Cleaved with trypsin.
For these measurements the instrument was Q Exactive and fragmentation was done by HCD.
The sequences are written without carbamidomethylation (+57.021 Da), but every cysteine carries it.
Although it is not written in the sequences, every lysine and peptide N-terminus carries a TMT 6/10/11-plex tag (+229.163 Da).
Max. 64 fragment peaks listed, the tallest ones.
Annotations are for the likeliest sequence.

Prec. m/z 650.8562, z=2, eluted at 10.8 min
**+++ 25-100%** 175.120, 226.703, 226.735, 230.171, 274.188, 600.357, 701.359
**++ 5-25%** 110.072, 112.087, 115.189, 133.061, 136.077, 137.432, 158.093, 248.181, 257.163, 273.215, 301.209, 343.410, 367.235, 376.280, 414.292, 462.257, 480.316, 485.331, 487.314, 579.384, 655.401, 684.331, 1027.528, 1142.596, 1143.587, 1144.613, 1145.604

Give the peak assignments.
112.09 imm(R-NH3); 158.09 y1-NH3; 175.12 y1; 230.17 tag ion; 257.16 y2-NH3; 273.22 a1; 274.19 y2; 301.21 b1; 414.29 b2; 485.33 b3; 600.36 b4; 684.33 y6-NH3; 701.36 y6; 1027.53 b8

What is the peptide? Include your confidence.
ALADPNTDVR
Probability correct: 90%

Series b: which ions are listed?
b1, b2, b3, b4 and b8.

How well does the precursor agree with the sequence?
Taking 650.8566 as the calculated m/z, the error equals -0.6 ppm.